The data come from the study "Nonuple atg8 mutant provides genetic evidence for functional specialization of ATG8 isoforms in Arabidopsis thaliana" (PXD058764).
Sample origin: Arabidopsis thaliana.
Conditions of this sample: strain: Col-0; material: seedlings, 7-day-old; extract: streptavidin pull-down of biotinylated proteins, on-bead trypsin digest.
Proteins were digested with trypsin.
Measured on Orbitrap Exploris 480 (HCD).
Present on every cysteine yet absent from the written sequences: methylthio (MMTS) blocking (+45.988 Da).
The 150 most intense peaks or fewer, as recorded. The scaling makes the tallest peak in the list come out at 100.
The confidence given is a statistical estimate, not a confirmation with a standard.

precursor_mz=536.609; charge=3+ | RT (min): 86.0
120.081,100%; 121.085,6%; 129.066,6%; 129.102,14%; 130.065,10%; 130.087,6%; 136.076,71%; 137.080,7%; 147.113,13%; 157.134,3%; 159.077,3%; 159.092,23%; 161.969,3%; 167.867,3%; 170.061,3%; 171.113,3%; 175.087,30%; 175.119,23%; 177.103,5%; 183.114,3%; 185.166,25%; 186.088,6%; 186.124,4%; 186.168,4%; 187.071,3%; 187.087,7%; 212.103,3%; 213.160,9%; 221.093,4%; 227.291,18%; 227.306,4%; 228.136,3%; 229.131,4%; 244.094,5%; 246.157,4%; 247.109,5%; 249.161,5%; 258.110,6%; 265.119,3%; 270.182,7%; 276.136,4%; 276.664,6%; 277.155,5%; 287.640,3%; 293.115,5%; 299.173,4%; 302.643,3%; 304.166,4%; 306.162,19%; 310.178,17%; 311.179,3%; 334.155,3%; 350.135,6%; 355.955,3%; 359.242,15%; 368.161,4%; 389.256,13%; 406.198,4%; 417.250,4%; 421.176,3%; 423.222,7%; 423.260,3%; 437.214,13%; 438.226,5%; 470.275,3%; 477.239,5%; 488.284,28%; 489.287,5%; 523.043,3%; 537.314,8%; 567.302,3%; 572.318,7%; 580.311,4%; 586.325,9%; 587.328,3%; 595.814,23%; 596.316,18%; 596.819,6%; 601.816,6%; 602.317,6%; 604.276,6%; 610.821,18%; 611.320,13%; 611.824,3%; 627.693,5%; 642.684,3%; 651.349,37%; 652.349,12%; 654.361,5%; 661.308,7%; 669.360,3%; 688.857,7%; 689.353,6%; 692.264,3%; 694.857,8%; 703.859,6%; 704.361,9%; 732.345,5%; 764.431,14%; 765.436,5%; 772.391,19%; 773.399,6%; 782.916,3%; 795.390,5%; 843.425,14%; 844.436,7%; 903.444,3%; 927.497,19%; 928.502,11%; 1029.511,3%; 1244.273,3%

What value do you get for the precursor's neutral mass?
Evaluating 3 × (m/z − 1.00728) gives 1606.805 Da.

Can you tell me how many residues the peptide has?
14 amino acid residues.

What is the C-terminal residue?
Lysine, i.e. K.

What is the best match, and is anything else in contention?
1) IVGFYGQAGEYLYK (confidence 99%)

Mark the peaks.
147.113 is y1, 310.178 is y2, 423.260 is y3, 586.325 is y4, 772.391 is y6, 843.425 is y7, 213.160 is b2, 270.182 is b3, 417.250 is b4, 580.311 is b5, 129.102 is y1-18, 130.087 is y1-17, 477.239 is y8-18(2+), 661.308 is y11-17(2+), 185.166 is a2, 389.256 is a4, 258.110 is AGE internal, 304.166 is VGF internal, 350.135 is GEY internal, 368.161 is GFY internal, 406.198 is EYL internal, 421.176 is AGEY internal, 120.081 is imm. F, 136.076 is imm. Y, 121.085 is imm. F+i, 137.080 is imm. Y+i, 186.168 is a2+i, 311.179 is y2+i, 587.328 is y4+i, 773.399 is y6+i, 844.436 is y7+i

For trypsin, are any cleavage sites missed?
Zero.

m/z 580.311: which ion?
The signal at m/z 580.311 corresponds to b5, namely the first 5 residues (IVGFY), charge 1+.